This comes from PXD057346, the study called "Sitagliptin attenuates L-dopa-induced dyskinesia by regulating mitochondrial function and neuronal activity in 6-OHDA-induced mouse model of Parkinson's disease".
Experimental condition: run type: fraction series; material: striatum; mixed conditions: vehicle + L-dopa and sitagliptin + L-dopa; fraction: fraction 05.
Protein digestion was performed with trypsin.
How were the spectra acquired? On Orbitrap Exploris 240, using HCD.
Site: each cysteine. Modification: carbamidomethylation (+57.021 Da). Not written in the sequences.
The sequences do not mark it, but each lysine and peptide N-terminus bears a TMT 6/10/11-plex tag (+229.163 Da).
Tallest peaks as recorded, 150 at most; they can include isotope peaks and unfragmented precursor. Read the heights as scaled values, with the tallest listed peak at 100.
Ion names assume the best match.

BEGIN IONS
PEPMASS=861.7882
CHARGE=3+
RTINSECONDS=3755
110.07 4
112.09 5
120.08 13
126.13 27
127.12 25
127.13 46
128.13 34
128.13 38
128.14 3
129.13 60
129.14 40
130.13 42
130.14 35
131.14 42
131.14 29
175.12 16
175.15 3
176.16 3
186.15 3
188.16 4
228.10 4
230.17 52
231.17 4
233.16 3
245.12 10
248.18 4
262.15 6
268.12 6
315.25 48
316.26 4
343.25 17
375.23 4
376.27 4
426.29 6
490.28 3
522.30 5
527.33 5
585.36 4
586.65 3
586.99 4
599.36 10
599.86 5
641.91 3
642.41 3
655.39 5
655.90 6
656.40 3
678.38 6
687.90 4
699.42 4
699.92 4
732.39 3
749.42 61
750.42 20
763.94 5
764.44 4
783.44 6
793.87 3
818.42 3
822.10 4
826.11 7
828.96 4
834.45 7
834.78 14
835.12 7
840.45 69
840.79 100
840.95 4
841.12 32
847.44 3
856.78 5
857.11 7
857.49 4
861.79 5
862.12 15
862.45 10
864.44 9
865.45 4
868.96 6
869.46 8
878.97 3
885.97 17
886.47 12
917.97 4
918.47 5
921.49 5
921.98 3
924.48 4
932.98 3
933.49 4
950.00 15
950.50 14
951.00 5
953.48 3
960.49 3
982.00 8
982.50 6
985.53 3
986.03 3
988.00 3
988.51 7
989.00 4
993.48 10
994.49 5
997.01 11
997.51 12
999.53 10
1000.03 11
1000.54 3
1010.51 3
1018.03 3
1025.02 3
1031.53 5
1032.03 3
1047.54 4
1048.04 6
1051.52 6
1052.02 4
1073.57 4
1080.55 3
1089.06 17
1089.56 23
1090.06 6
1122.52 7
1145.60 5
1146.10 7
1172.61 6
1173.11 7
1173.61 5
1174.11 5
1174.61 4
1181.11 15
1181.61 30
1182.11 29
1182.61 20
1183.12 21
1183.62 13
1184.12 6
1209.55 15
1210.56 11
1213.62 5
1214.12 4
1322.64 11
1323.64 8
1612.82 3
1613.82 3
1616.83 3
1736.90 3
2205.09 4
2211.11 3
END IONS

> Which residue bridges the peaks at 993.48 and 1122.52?
Gap of 129.04 observed, consistent with residue mass 129.04 for glutamate (E).

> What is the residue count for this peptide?
19 amino acid residues.

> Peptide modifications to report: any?
Yes, it is modified: oxidation on M2.

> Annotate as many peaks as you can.
175.12 [y1 +R]; 262.15 [y2 +S]; 375.23 [y3 +I]; 522.30 [y4 +F]; 678.38 [y6 +GV]; 749.42 [y7 +A]; 864.44 [y8 +D]; 993.48 [y9 +E]; 1122.52 [y10 +E]; 1209.55 [y11 +S]; 1322.64 [y12 +L]; 840.45 [y13++ +K]; 1736.90 [y14 +G]; 868.96 [y14++]; 932.98 [y15++ +Q]; 997.01 [y16++ +Q]; 1047.54 [y17++ +T]; 343.25 [b1 +I]; 490.28 [b2 +M[+15.9949]]; 847.44 [b5 +TQQ]; 687.90 [b8++ +GKL]; 917.97 [b12++]; 953.48 [b13++ +A]; 982.00 [b14++ +G]; 1031.53 [b15++ +V]; 245.12 [y2-NH3]; 732.39 [y7-NH3]; 924.48 [y15-NH3++]; 988.00 [y16-H2O++]; 988.51 [y16-NH3++]; 426.29 [b2-CH4SO]; 527.33 [b3-CH4SO]; 655.39 [b4-CH4SO]; 783.44 [b5-CH4SO]; 315.25 [a1]; 861.79 [p+++]; 112.09 [immonium R-NH3]; 120.08 [immonium F]; 230.17 [intact tag]; 126.13 [reporter ion]; 127.12 [reporter ion]; 127.13 [reporter ion]; 128.13 [reporter ion]; 128.13 [reporter ion]; 128.14 [reporter ion]; 129.13 [reporter ion]; 129.14 [reporter ion]; 130.13 [reporter ion]; 130.14 [reporter ion]; 131.14 [reporter ion]; 131.14 [reporter ion]; 231.17 [intact tag iso1]; 316.26 [a1 iso1]; 750.42 [y7 iso1]; 840.95 [y13++ iso1]; 865.45 [y8 iso1]; 869.46 [y14++ iso1]; 918.47 [b12++ iso1]; 933.49 [y15++ iso1]; 982.50 [b14++ iso1]; 989.00 [y16-NH3++ iso1]; 994.49 [y9 iso1]; 997.51 [y16++ iso1]; 1032.03 [b15++ iso1]; 1048.04 [y17++ iso1]; 1210.56 [y11 iso1]; 1323.64 [y12 iso1]

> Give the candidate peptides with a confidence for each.
IM[+15.9949]TQQGKLSEEDAGVFISR
Conf.: 99%

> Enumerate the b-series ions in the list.
b1, b2, b5, b8, b12, b13, b14 and b15.

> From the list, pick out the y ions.
y1, y2, y3, y4, y6, y7, y8, y9, y10, y11, y12, y13, y14, y15, y16 and y17.